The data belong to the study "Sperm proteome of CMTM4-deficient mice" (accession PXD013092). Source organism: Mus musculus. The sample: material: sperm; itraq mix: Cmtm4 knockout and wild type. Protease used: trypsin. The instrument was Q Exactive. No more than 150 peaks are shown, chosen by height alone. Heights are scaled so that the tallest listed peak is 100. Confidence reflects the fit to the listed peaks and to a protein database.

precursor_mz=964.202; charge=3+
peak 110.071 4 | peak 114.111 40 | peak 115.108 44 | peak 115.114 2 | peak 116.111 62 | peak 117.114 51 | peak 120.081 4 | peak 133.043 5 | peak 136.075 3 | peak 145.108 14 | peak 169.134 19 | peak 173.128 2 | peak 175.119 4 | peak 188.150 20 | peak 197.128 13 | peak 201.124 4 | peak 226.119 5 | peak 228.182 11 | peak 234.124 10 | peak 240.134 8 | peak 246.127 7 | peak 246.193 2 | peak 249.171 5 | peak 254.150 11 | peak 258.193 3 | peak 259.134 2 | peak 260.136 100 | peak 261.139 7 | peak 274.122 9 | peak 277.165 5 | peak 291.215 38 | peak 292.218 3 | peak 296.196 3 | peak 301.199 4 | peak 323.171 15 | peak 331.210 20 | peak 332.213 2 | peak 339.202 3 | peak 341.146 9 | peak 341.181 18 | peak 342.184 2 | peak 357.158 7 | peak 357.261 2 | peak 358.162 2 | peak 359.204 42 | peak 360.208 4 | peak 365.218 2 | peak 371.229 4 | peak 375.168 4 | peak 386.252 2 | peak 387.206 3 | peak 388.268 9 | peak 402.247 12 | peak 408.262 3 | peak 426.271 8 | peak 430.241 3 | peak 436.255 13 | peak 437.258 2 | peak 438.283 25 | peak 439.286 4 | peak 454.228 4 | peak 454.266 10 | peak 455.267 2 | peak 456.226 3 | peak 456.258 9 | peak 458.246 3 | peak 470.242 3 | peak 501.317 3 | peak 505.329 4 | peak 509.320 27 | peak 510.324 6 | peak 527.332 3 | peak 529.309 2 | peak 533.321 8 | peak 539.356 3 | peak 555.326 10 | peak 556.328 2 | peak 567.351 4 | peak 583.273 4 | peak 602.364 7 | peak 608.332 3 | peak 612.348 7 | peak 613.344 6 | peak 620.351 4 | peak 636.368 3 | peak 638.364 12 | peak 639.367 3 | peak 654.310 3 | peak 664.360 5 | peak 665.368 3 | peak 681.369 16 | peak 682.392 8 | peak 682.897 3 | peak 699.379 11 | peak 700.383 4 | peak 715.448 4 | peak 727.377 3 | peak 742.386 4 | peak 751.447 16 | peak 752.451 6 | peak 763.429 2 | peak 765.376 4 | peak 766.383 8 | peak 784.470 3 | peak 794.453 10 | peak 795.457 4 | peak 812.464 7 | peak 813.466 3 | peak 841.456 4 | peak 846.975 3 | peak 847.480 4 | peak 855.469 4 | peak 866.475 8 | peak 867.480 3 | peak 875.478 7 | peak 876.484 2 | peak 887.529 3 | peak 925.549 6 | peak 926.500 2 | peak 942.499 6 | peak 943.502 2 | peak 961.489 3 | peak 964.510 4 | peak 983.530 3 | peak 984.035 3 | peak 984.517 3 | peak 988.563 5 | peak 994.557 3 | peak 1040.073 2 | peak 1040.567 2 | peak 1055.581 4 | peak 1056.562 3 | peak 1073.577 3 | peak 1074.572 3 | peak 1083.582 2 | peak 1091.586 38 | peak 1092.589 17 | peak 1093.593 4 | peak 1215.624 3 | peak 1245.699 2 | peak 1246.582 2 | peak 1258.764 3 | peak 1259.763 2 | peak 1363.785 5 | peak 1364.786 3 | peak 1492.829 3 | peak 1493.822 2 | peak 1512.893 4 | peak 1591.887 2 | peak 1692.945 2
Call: (+144.10)-DVPVGSIIC(+57.02)ITVEK(+144.10)PQDIEAFK(+144.10)
Match probability: 99%
Molecular formula: C122[13C]9H216N29[15N]3O38S | Explained intensity: 77% | Bond coverage: 19 of 21 | Source protein: Dihydrolipoyllysine-residue acetyltransferase component of pyruvate dehydrogenase complex, mitochondrial (Dlat, Q8BMF4) | Position in protein: 155-176 | Measured neutral mass: 2889.584 Da | Order not shown by the fragments: C9-I10, P15-Q16
Assigned peaks:
m/z 291.215: y1+ +K(+144.10)
m/z 438.283: y2+ +F
m/z 509.320: y3+ +A
m/z 638.364: y4+ +E
m/z 751.447: y5+ +I
m/z 866.475: y6+ +D
m/z 1091.586: y8+ +PQ
m/z 1363.785: y9+ +K(+144.10)
m/z 682.392: y9++
m/z 1492.829: y10+ +E
m/z 1591.887: y11+ +V
m/z 1692.945: y12+ +T
m/z 846.975: y12++
m/z 983.530: y14++ +C(+57.02)I
m/z 1040.073: y15++ +I
m/z 260.136: b1+ +(+144.10)-D
m/z 359.204: b2+ +V
m/z 456.258: b3+ +P
m/z 555.326: b4+ +V
m/z 612.348: b5+ +G
m/z 699.379: b6+ +S
m/z 812.464: b7+ +I
m/z 925.549: b8+ +I
m/z 620.351: y4-H2O+
m/z 1073.577: y8-H2O+
m/z 681.369: b6-H2O+
m/z 794.453: b7-H2O+
m/z 331.210: a2+
m/z 527.332: a4+
m/z 784.470: a7+
m/z 169.134: VP-CO internal
m/z 173.128: SI-CO internal
m/z 197.128: VP internal
m/z 201.124: SI internal
m/z 226.119: PQ internal
m/z 246.127: IC(+57.02)-CO internal
m/z 254.150: PVG internal
m/z 274.122: IC(+57.02) internal
m/z 296.196: VPV internal
m/z 341.146: PQD internal
m/z 341.181: PVGS internal
m/z 357.158: C(+57.02)IT-H2O internal
m/z 358.162: DIE internal
m/z 371.229: GSII internal
m/z 375.168: C(+57.02)IT internal
m/z 387.206: IIC(+57.02) internal
m/z 402.247: EK(+144.10) internal
m/z 454.228: PQDI internal
m/z 454.266: PVGSI internal
m/z 501.317: VEK(+144.10) internal
m/z 567.351: PVGSII internal
m/z 583.273: PQDIE internal
m/z 602.364: TVEK(+144.10) internal
m/z 613.344: K(+144.10)PQD internal
m/z 654.310: PQDIEA internal
m/z 120.081: imm. F
m/z 133.043: imm. C(cam)
m/z 145.108: cleaved tag
m/z 114.111: tag reporter
m/z 115.108: tag reporter
m/z 115.114: tag reporter
m/z 116.111: tag reporter
m/z 117.114: tag reporter
m/z 261.139: b1+ isotope
m/z 292.218: y1+ isotope
m/z 332.213: a2+ isotope
m/z 342.184: PVGS internal isotope
m/z 360.208: b2+ isotope
m/z 439.286: y2+ isotope
m/z 455.267: PVGSI internal isotope
m/z 510.324: y3+ isotope
m/z 556.328: b4+ isotope
m/z 639.367: y4+ isotope
m/z 682.897: y9++ isotope
m/z 700.383: b6+ isotope
m/z 752.451: y5+ isotope
m/z 795.457: b7-H2O+ isotope
m/z 813.466: b7+ isotope
m/z 847.480: y12++ isotope
m/z 867.480: y6+ isotope
m/z 984.035: y14++ isotope
m/z 1040.567: y15++ isotope
m/z 1074.572: y8-H2O+ isotope
m/z 1092.589: y8+ isotope
m/z 1093.593: y8+ 2nd isotope
m/z 1364.786: y9+ isotope
m/z 1493.822: y10+ isotope